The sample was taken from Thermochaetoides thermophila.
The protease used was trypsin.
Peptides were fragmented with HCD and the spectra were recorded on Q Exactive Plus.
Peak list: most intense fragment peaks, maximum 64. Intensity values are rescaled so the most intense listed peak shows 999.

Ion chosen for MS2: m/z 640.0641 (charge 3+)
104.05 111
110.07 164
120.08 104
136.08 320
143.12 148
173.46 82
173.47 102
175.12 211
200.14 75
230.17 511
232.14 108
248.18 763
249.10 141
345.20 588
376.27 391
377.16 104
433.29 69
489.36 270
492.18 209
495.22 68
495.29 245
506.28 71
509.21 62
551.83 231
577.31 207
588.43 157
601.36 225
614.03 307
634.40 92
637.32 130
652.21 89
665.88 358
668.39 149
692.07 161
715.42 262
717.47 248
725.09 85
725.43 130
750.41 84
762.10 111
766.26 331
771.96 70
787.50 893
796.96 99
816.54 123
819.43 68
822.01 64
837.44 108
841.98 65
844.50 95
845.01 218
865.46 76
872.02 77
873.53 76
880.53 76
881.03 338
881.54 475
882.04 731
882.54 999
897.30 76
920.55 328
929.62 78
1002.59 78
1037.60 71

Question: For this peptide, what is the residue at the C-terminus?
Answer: The residue is lysine (K).

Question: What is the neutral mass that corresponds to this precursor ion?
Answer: (m/z − 1.00728) × 3 = 1917.170 Da.

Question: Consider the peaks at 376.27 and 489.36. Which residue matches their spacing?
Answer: The gap is 113.09, which matches leucine or isoleucine (L/I), residue mass 113.08.

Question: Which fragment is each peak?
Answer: 787.50: y10++, 345.20: b1, 230.17: cleaved tag, 376.27: y1, 665.88: b8++, 489.36: y2, 715.42: b9++, 717.47: y4, 495.29: b5++, 551.83: b6++, 601.36: b7++, 588.43: y3, 816.54: y5, 634.40: prec-NH3+++, 929.62: y6, 771.96: b10++

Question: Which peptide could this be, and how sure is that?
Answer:
1) [TMT6plex]-N[Deamidated]GK[TMT6plex]TELVEVIK[TMT6plex]	0.99

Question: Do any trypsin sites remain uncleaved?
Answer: The missed-cleavage count is 1, with no cut after K3.